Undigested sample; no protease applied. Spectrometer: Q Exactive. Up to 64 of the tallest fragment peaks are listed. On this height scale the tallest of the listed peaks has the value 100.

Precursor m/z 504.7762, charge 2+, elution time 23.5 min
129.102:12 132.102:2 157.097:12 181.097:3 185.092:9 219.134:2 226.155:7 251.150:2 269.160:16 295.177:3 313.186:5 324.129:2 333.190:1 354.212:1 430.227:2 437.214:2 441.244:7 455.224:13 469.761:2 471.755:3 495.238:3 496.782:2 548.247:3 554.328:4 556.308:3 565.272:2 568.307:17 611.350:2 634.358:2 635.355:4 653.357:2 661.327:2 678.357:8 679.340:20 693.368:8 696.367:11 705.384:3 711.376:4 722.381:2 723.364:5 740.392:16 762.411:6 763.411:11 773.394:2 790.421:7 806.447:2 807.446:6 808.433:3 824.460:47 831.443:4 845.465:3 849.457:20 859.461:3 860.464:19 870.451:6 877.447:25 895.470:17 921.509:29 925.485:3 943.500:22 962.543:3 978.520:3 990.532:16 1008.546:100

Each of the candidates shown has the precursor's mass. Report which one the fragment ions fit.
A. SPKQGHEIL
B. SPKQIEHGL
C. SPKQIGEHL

C.

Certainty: 99%
Assignments: 132.102 y1, 269.160 y2, 455.224 y4, 568.307 y5, 696.367 y6, 824.460 y7, 921.509 y8, 185.092 b2, 313.186 b3, 441.244 b4, 554.328 b5, 611.350 b6, 740.392 b7, 877.447 b8, 251.150 y2-H2O, 437.214 y4-H2O, 678.357 y6-H2O, 679.340 y6-NH3, 806.447 y7-H2O, 295.177 b3-H2O, 722.381 b7-H2O, 723.364 b7-NH3, 430.227 b8-H2O++, 157.097 a2, 849.457 a8, 1008.546 prec, 226.155 int(PK), 324.129 int(GEH), 354.212 int(PKQ), 653.357 int(PKQIGE)